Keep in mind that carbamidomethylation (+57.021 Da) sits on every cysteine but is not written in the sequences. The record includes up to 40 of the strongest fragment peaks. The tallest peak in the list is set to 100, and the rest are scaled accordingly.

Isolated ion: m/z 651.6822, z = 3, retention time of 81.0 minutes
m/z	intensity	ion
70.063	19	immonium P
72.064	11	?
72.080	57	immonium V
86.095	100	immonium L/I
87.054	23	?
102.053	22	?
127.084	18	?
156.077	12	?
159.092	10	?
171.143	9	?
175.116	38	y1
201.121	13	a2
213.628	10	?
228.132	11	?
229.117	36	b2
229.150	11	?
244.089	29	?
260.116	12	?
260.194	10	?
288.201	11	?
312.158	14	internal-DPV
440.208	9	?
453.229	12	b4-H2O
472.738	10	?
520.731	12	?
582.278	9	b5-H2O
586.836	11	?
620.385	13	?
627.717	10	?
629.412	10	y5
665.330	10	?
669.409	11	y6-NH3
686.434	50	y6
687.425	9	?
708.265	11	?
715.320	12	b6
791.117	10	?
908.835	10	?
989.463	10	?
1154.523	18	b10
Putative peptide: EVELEDPVENIGAK[Carbamyl]LVR (40%)

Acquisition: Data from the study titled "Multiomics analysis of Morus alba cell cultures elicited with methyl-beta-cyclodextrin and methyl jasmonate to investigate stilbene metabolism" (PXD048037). Sample origin: Morus alba. Digestion enzyme: trypsin. Spectra from 6550 iFunnel Q-TOF LC/MS, fragmentation method CID.